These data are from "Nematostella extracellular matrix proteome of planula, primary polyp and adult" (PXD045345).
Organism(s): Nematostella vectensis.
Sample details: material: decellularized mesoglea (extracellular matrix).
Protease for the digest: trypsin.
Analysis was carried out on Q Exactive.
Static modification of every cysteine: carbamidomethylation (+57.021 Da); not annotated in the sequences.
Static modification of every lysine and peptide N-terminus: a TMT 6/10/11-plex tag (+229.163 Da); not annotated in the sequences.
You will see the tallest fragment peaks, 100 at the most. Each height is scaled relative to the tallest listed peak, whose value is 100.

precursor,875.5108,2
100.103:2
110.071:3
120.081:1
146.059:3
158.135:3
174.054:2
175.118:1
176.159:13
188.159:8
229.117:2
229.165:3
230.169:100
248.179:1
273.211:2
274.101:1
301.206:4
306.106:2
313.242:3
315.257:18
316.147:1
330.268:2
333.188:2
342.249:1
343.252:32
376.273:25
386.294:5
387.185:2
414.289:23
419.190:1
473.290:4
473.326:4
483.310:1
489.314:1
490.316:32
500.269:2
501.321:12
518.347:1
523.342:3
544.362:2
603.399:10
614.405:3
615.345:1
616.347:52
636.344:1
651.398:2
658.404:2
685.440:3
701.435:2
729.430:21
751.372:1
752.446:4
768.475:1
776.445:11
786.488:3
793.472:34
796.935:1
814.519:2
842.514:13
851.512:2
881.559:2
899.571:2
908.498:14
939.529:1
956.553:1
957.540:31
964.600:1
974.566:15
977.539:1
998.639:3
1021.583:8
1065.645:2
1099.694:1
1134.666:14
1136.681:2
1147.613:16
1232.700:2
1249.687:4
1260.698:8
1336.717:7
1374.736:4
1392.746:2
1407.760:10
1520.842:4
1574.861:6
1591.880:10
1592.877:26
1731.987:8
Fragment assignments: 376.27 y1 +K, 490.32 y2 +N, 603.40 y3 +I, 793.47 y4 +W[Trp->Kynurenin], 908.50 y5 +D, 1021.58 y6 +L, 1134.67 y7 +L, 1249.69 y8 +D, 1336.72 y9 +S, 1407.76 y10 +A, 343.25 b1 +L, 414.29 b2 +A, 501.32 b3 +S, 616.35 b4 +D, 729.43 b5 +L, 842.51 b6 +L, 957.54 b7 +D, 1147.61 b8 +W[Trp->Kynurenin], 1260.70 b9 +I, 1374.74 b10 +N, 473.29 y2-NH3, 776.45 y4-NH3, 483.31 b3-H2O, 939.53 b7-H2O, 315.26 a1, 386.29 a2, 473.33 a3, 701.44 a5, 814.52 a6, 1232.70 a9, 229.12 int(DL), 274.10 int(ASD), 306.11 int(DW[Trp->Kynurenin]), 316.15 int(SDL), 387.19 int(ASDL), 419.19 int(LDW[Trp->Kynurenin]), 230.17 cleaved tag
Proposed peptide: LASDLLDW[Trp->Kynurenin]INK
Probability: 90%
Other possibilities: none close
PTMs: oxidation to kynurenine on W8
Calculated monoisotopic mass: 1749.0078 Da
Matched intensity: 75%
Bonds covered: 10 of 10
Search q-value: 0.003
Protein: Alpha actinin (NEMVEDRAFT_v1g206855, A7S4X0)
Taxon: Nematostella vectensis
Stretches of unproven order: none